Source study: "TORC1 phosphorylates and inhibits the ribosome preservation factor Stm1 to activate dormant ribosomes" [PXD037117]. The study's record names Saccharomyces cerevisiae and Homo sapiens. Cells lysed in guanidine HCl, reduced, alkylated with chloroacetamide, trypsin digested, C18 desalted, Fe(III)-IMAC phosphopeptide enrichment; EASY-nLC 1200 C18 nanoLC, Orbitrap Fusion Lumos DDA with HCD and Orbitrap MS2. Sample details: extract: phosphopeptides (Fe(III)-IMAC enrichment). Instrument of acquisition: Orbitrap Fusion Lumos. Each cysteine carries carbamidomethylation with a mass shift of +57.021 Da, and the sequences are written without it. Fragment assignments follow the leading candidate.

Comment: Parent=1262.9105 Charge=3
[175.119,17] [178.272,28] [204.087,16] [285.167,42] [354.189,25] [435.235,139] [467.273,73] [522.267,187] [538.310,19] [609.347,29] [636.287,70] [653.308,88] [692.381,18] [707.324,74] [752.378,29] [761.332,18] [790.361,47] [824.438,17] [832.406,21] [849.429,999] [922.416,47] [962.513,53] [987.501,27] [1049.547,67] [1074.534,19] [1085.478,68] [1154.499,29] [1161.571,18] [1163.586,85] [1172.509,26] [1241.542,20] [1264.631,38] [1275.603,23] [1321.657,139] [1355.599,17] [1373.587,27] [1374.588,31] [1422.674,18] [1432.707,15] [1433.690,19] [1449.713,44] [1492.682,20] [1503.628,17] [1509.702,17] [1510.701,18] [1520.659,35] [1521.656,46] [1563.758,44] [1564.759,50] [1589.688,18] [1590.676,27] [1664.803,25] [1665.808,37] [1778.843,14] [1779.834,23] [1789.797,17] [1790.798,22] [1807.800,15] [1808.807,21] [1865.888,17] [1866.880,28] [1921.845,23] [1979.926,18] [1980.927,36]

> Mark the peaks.
| m/z | ion |
|---|---|
| 175.119 | y(1) |
| 285.167 | b(2) |
| 354.189 | b(3)-H3PO4 |
| 435.235 | y(3) |
| 467.273 | b(4)-H3PO4 |
| 522.267 | y(4) |
| 538.310 | b(5)-H3PO4 |
| 609.347 | b(6)-H3PO4 |
| 636.287 | b(5) |
| 653.308 | y(5) |
| 707.324 | b(6) |
| 752.378 | y(6) |
| 790.361 | b(7)-H2O |
| 824.438 | b(8)-H3PO4 |
| 832.406 | y(7)-NH3 |
| 849.429 | y(7) |
| 922.416 | b(8) |
| 962.513 | y(8) |
| 987.501 | b(9)-H3PO4 |
| 1049.547 | y(9) |
| 1074.534 | b(10)-H3PO4 |
| 1085.478 | b(9) |
| 1154.499 | b(10)-H2O |
| 1161.571 | b(11)-H3PO4 |
| 1163.586 | y(10) |
| 1172.509 | b(10) |
| 1241.542 | b(11)-H2O |
| 1264.631 | y(11) |
| 1275.603 | b(12)-H3PO4 |
| 1321.657 | y(12) |
| 1373.587 | b(12) |
| 1374.588 | b(12) M+1 |
| 1422.674 | b(13)-H3PO4 |
| 1449.713 | y(13) |
| 1503.628 | b(13)-NH3 |
| 1509.702 | b(14)-H3PO4 |
| 1510.701 | b(14)-H3PO4 M+1 |
| 1520.659 | b(13) |
| 1521.656 | b(13) M+1 |
| 1563.758 | y(14) |
| 1564.759 | y(14) M+1 |
| 1589.688 | b(14)-H2O |
| 1590.676 | b(14)-H2O M+1 |
| 1664.803 | y(15) |
| 1665.808 | y(15) M+1 |
| 1778.843 | y(16) |
| 1779.834 | y(16) M+1 |
| 1789.797 | b(16)-H2O |
| 1790.798 | b(16)-H2O M+1 |
| 1807.800 | b(16) |
| 1808.807 | b(16) M+1 |
| 1865.888 | y(17) |
| 1866.880 | y(17) M+1 |
| 1921.845 | b(17) |
| 1979.926 | y(18) |
| 1980.927 | y(18) M+1 |

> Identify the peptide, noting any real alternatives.
RQS[Phospho]LAATNYSSNFSSLNSNTNQGTNSIPVMSPYR
Probability: 99%

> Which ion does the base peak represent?
The peak at m/z 849.429 comes from y(7), that is, the last 7 residues (PVMSPYR), charge 1+.

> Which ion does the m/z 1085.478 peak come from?
Peak at m/z 1085.478, assigned b(9): the first 9 residues (RQSLAATNY), charge 1+.